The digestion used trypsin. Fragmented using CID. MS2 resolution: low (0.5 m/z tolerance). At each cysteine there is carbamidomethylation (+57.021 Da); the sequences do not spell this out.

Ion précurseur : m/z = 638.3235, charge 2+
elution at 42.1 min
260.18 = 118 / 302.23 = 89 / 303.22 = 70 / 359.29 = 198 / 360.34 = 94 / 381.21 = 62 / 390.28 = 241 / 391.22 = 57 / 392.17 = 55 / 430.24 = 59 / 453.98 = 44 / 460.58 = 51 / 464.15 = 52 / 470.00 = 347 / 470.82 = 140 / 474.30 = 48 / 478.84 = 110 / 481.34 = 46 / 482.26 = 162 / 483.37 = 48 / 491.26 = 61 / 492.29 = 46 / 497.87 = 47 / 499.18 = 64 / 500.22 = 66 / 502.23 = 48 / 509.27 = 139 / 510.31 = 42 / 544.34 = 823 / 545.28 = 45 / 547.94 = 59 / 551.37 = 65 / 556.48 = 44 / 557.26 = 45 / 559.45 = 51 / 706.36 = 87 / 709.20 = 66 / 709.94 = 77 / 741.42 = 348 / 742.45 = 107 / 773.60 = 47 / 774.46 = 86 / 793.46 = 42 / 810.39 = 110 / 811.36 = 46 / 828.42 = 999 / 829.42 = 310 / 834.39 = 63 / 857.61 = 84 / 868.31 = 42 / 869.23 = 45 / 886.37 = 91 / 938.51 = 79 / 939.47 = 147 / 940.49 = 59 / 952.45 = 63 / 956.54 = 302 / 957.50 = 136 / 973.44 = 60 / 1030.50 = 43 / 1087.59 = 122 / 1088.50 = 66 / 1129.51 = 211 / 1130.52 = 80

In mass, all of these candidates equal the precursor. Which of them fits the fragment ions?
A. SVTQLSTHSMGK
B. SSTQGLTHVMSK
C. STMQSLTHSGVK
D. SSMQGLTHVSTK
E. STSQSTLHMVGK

Pick C, STMQSLTHSGVK. Matches among the b and y ions: 5 for A, 3 for B, 12 for C, 4 for D and 6 for E.

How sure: 99%
Assigned peaks:
b(3)-H2O 302.23
y(3) 303.22
y(4) 390.28
y(4) 13C 391.22
b(4)-H2O 430.24
y(9)(2+) 478.84
y(5)-H2O 509.27
y(10)(2+) 544.34
y(7) 741.42
y(7) 13C 742.45
y(8)-H2O 810.39
y(8) 828.42
y(8) 13C 829.42
b(8)-H2O 868.31
b(8) 886.37
y(9)-H2O 938.51
y(9)-NH3 939.47
y(9)-NH3 13C 940.49
y(9) 956.54
y(9) 13C 957.50
b(9) 973.44
b(10) 1030.50
y(10) 1087.59
y(10) 13C 1088.50
b(11) 1129.51
b(11) 13C 1130.52